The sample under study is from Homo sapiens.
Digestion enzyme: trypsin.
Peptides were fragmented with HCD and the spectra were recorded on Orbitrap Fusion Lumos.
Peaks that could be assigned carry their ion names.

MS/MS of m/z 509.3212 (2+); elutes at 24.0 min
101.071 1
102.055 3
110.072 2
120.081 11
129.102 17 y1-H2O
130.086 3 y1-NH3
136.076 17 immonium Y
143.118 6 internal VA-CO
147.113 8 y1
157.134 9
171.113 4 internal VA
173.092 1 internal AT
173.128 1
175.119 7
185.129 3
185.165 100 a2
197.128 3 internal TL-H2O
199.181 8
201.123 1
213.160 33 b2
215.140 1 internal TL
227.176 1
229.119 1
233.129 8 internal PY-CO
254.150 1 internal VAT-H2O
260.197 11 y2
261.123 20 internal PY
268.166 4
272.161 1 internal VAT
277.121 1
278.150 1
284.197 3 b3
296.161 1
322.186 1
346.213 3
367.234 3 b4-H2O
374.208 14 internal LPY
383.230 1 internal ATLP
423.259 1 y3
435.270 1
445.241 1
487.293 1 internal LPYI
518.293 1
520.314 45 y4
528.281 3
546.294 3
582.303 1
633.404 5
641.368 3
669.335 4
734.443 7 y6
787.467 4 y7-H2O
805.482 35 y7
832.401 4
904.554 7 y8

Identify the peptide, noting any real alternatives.
IVATLPYIK 99%

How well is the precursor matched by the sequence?
That is an error of +0.8 ppm, since the calculated m/z is 509.3208.

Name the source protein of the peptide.
DNA-directed RNA polymerase II subunit RPB2 (POLR2B, P30876), residues 256 to 264.

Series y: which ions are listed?
y1, y2, y3, y4, y6, y7 and y8.